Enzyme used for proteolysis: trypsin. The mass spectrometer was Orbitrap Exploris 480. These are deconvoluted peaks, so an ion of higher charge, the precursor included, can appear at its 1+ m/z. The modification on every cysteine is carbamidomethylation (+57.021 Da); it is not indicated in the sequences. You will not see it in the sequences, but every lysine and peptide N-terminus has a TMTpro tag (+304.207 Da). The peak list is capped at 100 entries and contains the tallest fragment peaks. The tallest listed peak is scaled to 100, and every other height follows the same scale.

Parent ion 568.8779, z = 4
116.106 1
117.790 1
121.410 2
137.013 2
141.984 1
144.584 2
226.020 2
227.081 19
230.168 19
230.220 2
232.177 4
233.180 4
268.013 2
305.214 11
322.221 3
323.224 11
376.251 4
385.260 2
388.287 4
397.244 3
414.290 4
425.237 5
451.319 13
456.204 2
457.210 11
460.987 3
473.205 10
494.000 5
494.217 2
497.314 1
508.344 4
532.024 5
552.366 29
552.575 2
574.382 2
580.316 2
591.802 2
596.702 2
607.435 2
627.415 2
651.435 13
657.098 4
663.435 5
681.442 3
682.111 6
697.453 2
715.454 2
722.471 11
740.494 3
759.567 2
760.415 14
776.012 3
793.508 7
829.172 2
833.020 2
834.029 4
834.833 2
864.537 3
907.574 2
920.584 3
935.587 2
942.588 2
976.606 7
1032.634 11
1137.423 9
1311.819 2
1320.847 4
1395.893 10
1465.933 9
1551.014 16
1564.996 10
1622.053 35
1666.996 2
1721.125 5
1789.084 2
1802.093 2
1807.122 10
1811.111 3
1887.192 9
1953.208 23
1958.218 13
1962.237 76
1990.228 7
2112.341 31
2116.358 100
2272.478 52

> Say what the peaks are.
451.319,y1
552.366,y2
651.435,y3
722.471,y4
793.508,y5
864.537,y6
935.587,y7
1032.634,y8
376.251,b1
414.290,b3³⁺
740.494,b6²⁺
494.000,b6³⁺
1551.014,b7
776.012,b7²⁺
1622.053,b8
1721.125,b9
574.382,b9³⁺
2272.478,precursor
305.214,tag ion

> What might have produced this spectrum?
AKKPAAAAVTK
Certainty: very high